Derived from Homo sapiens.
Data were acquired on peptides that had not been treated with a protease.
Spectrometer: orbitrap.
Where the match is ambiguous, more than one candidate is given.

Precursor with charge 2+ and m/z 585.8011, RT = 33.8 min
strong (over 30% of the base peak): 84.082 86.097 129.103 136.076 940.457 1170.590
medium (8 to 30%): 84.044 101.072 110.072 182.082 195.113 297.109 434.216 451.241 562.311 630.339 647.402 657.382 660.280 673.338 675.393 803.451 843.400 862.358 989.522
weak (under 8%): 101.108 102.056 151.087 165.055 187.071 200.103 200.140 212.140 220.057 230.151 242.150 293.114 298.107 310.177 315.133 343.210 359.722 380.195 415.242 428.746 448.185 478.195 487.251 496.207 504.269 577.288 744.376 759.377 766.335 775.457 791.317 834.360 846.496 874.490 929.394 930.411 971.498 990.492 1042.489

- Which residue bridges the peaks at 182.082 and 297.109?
  Here the gap is 115.027, a match for aspartate (D) with its residue mass of 115.027.

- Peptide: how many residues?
  The peptide has 9 residues.

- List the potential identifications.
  {"RYNKIQADY": "99%"}

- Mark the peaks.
  immonium K-NH3 (84.08), precursor (1170.59), immonium L/I (86.10), immonium Y (136.08), b4 (562.31), y1 (182.08), b5 (675.39), b8 (989.52), b5-H2O (657.38), a5 (647.40), b6 (803.45), b3 (434.22), y2 (297.11), immonium Q-NH3 (84.04), immonium Q (101.07), a7 (846.50), int QAD (315.13), y4-H2O (478.20), immonium K (101.11), b8-H2O (971.50), precursor-NH3++ (577.29), b7-H2O++ (428.75), a6 (775.46), b7 (874.49), y4 (496.21)

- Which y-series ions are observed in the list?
  y1, y2 and y4.

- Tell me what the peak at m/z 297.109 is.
  You are looking at y2 at m/z 297.109, which corresponds to the last 2 residues (DY), charge 1+.

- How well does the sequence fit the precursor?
  Calculated m/z 585.7987 implies an error of +4.0 ppm.

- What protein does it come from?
  LisH domain-containing protein ARMC9 (ARMC9, Q7Z3E5), residues 230 to 238.